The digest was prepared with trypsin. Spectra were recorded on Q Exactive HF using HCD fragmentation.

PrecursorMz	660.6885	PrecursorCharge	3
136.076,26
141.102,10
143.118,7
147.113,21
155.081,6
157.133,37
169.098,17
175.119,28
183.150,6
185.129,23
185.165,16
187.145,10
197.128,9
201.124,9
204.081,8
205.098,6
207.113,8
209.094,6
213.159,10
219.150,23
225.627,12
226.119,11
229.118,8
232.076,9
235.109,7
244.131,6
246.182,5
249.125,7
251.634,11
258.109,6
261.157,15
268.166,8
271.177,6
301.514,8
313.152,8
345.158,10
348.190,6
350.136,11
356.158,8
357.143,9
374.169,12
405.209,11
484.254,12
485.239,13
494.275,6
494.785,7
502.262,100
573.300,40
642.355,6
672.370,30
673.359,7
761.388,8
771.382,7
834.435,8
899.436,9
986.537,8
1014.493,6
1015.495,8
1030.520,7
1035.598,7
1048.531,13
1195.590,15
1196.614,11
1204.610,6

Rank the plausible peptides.
ALLDENKYTFIVAPGSNK
Confidence in the match: 99%

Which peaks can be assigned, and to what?
imm Y 136.076
int AP-CO 141.102
y1 147.113
int PG 155.081
a2 157.133
int AP 169.098
b2 185.129
int IV-CO 185.165
int LD-CO 201.124
int IV 213.159
int APG 226.119
int LD 229.118
y2-NH3 244.131
int TF 249.125
y5++ 251.634
y2 261.157
int VAP 268.166
int APGS 313.152
y3 348.190
int PGSN 356.158
y4 405.209
y5-H2O 484.254
y5-NH3 485.239
y5 502.262
y6 573.300
y7 672.370
b9-H2O 1030.520
b9 1048.531
b10 1195.590

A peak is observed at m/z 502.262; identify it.
The ion at m/z 502.262 is y5, corresponding to the last 5 residues (PGSNK), charge 1+.

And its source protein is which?
Large ribosomal subunit protein uL23 (rplW, A0ABY6IDU2), residues 29 to 46.